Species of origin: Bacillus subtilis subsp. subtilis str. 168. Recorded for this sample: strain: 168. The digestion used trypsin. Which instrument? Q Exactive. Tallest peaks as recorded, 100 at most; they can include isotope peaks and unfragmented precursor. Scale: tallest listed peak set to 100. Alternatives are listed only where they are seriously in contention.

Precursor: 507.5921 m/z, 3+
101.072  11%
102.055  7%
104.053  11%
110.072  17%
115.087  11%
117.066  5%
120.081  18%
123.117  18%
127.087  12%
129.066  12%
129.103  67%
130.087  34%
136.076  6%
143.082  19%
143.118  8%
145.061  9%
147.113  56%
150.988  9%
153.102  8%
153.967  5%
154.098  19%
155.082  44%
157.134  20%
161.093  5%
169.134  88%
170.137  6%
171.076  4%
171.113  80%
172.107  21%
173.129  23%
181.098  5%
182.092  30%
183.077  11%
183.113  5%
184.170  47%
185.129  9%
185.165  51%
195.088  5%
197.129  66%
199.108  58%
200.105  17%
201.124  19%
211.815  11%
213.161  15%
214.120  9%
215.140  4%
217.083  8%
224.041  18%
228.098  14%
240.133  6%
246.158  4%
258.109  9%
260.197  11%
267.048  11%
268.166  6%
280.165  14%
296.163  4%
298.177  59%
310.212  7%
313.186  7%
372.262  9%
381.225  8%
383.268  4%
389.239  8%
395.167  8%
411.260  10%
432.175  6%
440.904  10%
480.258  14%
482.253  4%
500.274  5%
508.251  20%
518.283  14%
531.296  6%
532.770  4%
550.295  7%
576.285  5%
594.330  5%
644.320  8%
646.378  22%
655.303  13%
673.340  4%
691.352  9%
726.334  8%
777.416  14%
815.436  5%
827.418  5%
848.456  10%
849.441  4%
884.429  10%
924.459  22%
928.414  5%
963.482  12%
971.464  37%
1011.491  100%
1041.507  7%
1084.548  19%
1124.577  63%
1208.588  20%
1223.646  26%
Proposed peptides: unassigned